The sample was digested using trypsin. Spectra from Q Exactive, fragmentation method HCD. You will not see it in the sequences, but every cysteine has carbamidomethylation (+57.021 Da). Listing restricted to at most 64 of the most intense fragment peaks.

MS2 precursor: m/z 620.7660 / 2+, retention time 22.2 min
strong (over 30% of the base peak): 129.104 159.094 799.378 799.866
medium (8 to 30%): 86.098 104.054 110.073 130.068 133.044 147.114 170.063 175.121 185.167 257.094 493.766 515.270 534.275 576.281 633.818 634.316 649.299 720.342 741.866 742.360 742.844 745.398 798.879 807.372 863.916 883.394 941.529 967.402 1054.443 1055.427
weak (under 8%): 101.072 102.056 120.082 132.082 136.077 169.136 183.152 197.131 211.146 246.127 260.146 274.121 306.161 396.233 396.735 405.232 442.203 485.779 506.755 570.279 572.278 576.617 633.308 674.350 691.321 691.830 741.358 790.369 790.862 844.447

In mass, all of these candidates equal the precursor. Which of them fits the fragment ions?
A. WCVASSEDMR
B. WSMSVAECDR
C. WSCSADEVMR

Candidate C. Matched b and y fragment ions: 3 for A, 4 for B and 10 for C.

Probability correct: 99%
Annotated peaks: Imm-E = 102.056 | Imm-M = 104.054 | Imm-C(cam) = 133.044 | Imm-W = 159.094 | y1 = 175.121 | a2 = 246.127 | b2 = 274.121 | y2 = 306.161 | y3 = 405.232 | y4 = 534.275 | y5 = 649.299 | y6 = 720.342 | y7 = 807.372 | y8 = 967.402 | y9 = 1054.443